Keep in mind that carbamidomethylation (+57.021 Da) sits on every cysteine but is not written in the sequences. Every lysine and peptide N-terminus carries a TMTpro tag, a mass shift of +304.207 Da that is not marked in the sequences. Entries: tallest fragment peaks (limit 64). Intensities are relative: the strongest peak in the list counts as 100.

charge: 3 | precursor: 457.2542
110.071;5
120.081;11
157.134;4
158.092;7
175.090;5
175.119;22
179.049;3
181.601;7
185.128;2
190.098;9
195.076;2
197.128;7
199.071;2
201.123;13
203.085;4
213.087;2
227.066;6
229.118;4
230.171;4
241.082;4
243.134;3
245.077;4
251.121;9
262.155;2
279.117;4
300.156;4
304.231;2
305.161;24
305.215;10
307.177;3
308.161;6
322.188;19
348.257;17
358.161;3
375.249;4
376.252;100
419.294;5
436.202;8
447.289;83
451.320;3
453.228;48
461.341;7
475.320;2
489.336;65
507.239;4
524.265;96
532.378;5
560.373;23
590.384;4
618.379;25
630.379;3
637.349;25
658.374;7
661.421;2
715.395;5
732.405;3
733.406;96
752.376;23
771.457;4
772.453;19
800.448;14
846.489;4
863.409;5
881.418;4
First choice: ALEDLAMFR
Posterior probability: 99%
Competing matches: nothing close
Modifications: only the fixed ones
Formula: C55[13C]7H101N13[15N]2O17S
Theoretical neutral mass: 1368.7396 Da
Explained intensity: 75%
Backbone bonds with an ion: 8 of 8
Peak labels: imm F (120.081), internal LA-28 (157.134), y1-17 (158.092), internal AM-28 (175.090), y1 (175.119), internal LA (185.128), internal DL-28 (201.123), internal AM (203.085), internal ED-18 (227.066), internal DL (229.118), internal LE (243.134), internal ED (245.077), internal MF-28 (251.121), internal MF (279.117), internal DLA (300.156), y2-17 (305.161), tag ion (305.215), y2 (322.188), a1 (348.257), internal LED (358.161), b1 (376.252), y3-17 (436.202), y3 (453.228), a2 (461.341), b2 (489.336), y4-17 (507.239), y4 (524.265), a3 (590.384), b3 (618.379), y5 (637.349), b4-18 (715.395), b4 (733.406), y6 (752.376), b5 (846.489), y7-18 (863.409), y7 (881.418)

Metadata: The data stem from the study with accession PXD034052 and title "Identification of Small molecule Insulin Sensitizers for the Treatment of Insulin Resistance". Sampled organism(s): Mus musculus. The sample: multiplex: pooled TMTpro-16plex channels of mixed experimental conditions. The sample was digested using trypsin. MS instrument: Orbitrap Eclipse | fragmentation: HCD.